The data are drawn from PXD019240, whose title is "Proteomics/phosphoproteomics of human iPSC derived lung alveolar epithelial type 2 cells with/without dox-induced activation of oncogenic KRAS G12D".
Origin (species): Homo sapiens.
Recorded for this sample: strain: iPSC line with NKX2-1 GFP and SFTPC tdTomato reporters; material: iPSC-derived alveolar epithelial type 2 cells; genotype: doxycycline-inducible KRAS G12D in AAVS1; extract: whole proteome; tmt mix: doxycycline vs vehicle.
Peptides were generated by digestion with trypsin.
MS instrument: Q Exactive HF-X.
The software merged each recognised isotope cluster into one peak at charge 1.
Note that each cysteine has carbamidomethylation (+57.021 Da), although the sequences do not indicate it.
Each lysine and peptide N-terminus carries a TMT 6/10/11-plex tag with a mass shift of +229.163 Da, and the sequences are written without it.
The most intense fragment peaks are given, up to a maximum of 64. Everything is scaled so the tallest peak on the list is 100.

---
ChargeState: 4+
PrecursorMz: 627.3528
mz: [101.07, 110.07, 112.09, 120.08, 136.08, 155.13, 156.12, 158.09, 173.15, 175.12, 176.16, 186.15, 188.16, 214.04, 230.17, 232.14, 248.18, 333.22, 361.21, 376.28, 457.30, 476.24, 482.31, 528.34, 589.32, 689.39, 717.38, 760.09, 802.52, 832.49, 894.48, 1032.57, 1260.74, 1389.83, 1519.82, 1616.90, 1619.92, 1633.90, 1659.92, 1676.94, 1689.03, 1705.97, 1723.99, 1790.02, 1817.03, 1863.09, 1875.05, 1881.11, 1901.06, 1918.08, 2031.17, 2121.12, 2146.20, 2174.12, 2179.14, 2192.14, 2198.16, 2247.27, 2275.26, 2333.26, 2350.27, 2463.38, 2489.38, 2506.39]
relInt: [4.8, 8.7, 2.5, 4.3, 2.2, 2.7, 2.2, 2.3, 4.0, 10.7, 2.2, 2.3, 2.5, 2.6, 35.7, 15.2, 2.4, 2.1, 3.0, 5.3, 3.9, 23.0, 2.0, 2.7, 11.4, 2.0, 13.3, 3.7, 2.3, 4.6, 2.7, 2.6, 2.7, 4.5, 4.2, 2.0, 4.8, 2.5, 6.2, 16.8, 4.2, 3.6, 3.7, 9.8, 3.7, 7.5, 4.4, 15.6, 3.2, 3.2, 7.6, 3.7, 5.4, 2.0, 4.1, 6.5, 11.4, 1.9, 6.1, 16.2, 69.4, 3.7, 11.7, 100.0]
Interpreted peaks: 175.12 is y(1) +R | 232.14 is y(2) +G | 832.49 is y(5) +KNE | 1032.57 is y(7) +AE | 1389.83 is y(8) +K | 1619.92 is y(10) +TE | 1676.94 is y(11) +G | 1790.02 is y(12) +I | 1918.08 is y(13) +Q | 2031.17 is y(14) +L | 361.21 is b(1) +M | 476.24 is b(2) +D | 589.32 is b(3) +L | 717.38 is b(4) +Q | 2146.20 is b(13) | 2275.26 is b(14) +E | 158.09 is y(1)-17 | 1659.92 is y(11)-17 | 1901.06 is y(13)-17 | 333.22 is a(1) | 689.39 is a(4) | 2247.27 is a(14) | 2506.39 is p | 101.07 is Q immonium | 112.09 is R-17 immonium | 230.17 is tag ion
Proposed peptide: MDLQIGTEKAEKNEGR [0.99]
Calculated mass: 2505.3830 Da
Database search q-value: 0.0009
Source protein: Zinc finger protein 638 (ZNF638, Q14966)
Protein positions: 1322-1337
Protein's organism: Homo sapiens
Precursor neutral mass: 2505.382 Da
Residues whose order the peaks leave open: T7-E8, A10-E11, K12-N13